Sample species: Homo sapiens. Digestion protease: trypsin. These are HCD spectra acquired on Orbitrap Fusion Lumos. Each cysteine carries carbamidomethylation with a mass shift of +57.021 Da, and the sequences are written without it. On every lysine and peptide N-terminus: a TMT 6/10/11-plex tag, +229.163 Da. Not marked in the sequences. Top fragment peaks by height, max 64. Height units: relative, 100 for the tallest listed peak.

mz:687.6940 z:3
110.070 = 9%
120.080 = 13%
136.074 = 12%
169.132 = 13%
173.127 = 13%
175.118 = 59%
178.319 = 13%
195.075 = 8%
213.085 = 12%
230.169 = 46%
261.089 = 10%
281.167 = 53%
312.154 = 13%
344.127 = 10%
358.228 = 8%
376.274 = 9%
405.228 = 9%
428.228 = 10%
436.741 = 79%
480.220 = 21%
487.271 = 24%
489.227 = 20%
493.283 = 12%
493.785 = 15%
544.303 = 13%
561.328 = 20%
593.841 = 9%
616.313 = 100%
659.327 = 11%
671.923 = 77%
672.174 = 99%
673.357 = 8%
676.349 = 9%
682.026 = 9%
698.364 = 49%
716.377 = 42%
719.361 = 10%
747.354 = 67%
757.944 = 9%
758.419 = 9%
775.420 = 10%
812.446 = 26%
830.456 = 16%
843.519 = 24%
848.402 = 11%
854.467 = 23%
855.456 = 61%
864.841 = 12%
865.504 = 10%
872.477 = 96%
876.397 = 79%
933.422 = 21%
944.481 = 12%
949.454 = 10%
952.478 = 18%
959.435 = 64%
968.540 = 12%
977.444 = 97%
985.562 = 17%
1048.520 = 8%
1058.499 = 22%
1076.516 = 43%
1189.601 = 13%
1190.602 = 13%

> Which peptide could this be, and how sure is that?
GAEEMETVIPVDVMRR, secure

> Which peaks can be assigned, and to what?
y1 = 175.118, whole tag = 230.169, int. EM = 261.089, y4^2 = 281.167, int. PVD = 312.154, b2 = 358.228, y7-NH3^2 = 428.228, y7^2 = 436.741, b3 = 487.271, y8^2 = 493.283, y8^2 iso1 = 493.785, y4-NH3 = 544.303, y4 = 561.328, b4 = 616.313, y5-NH3 = 659.327, y5 = 676.349, int. PVDVMR = 698.364, a5 = 719.361, b5 = 747.354, y6 = 775.420, a6 = 848.402, y7-H2O = 854.467, y7-NH3 = 855.456, y7 = 872.477, b6 = 876.397, a7 = 949.454, b7-H2O = 959.435, y8-NH3 = 968.540, b7 = 977.444, y8 = 985.562, a8 = 1048.520, b8-H2O = 1058.499, b8 = 1076.516, b9 = 1189.601, b9 iso1 = 1190.602

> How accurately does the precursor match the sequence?
With a calculated m/z of 687.6939, the error comes to +0.2 ppm.